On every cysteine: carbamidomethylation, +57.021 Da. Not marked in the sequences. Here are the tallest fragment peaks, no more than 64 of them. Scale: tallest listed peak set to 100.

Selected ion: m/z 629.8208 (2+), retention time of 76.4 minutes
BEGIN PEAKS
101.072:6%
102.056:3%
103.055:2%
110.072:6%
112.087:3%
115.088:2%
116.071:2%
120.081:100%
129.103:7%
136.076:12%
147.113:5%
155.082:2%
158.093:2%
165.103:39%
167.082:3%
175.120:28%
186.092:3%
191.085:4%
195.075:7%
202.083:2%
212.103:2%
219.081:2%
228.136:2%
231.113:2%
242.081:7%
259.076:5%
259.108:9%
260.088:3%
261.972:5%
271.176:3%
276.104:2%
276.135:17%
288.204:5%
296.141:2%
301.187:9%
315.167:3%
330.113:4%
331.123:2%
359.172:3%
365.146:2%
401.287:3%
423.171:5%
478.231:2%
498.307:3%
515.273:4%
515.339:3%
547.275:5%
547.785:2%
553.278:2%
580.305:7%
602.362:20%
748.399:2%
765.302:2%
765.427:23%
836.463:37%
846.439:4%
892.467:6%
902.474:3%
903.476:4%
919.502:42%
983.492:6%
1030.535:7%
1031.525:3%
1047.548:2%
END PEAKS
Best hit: FQM(ox)AYSNLLR
Estimated confidence: confident
Next best: n/a
Calculated monoisotopic mass: 1257.6176 Da
Matched intensity: 67%
Bond coverage: 7 of 9
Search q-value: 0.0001
Protein: Signal recognition particle 14 kDa protein (SRP14, P37108)
Residues: 79-88
Precursor neutral mass: 1257.627 Da
Order not fixed by the main ion series: F1-Q2, S6-N7
Peak identities: 175.120 y1, 288.204 y2, 401.287 y3, 602.362 y5, 765.427 y6, 836.463 y7, 983.492 y8, 276.135 b2, 423.171 b3, 158.093 y1-NH3, 271.176 y2-NH3, 498.307 y4-NH3, 748.399 y6-NH3, 919.502 y8-CH4SO, 547.275 y9-H2O++, 259.108 b2-NH3, 359.172 b3-CH4SO, 191.085 int(M(ox)A-CO), 202.083 int(SN), 219.081 int(M(ox)A), 228.136 int(NL), 276.104 int(QM(ox)), 315.167 int(SNL), 365.146 int(YSN), 478.231 int(YSNL), 101.072 imm Q, 112.087 imm R-NH3, 120.081 imm F, 136.076 imm Y

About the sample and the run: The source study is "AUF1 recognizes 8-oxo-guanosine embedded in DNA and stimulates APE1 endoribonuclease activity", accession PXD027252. Sample origin: Homo sapiens. Protein cleavage by trypsin. Measured on Q Exactive (HCD).